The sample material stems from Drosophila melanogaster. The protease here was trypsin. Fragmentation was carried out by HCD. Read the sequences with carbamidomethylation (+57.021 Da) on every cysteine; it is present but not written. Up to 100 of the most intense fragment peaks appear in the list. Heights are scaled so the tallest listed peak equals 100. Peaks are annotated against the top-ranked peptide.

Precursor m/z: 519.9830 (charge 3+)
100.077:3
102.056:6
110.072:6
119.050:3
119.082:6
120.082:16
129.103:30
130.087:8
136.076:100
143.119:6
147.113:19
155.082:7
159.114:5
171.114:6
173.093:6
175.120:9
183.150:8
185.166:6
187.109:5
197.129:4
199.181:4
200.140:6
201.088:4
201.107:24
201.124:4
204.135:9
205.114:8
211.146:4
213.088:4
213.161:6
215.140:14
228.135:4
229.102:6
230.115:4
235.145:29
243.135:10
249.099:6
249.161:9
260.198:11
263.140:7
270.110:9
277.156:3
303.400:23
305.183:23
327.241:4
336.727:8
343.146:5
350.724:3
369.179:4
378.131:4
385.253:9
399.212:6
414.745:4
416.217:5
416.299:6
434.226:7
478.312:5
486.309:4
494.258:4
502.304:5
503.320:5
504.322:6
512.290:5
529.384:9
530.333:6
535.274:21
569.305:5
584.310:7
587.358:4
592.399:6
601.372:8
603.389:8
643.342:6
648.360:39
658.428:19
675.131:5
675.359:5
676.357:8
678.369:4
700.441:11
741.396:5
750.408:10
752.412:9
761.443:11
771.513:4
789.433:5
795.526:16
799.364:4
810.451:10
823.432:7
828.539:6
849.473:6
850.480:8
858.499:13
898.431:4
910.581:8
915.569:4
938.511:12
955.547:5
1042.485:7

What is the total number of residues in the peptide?
Residue count: 14.

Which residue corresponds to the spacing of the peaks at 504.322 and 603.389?
The observed gap, 99.067, agrees with the residue mass of valine (V), 99.068.

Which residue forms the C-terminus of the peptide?
K (lysine).

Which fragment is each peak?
{"136.076": "Imm-Y", "648.360": "y6+", "129.103": "y1-H2O+", "305.183": "y3+", "535.274": "y5+", "147.113": "y1+", "858.499": "y8+", "761.443": "y7+", "700.441": "b6+", "204.135": "y2+", "249.161": "a2+", "603.389": "b5+", "910.581": "b8+", "130.087": "y1-NH3+", "434.226": "y4+", "504.322": "b4+", "102.056": "Imm-E", "187.109": "y2-NH3+", "955.547": "y9+", "416.217": "y4-H2O+", "486.309": "b4-H2O+", "327.241": "int. KVV", "277.156": "b2+", "350.724": "b6++"}

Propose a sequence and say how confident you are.
* IYKVVPPILTETGK 99%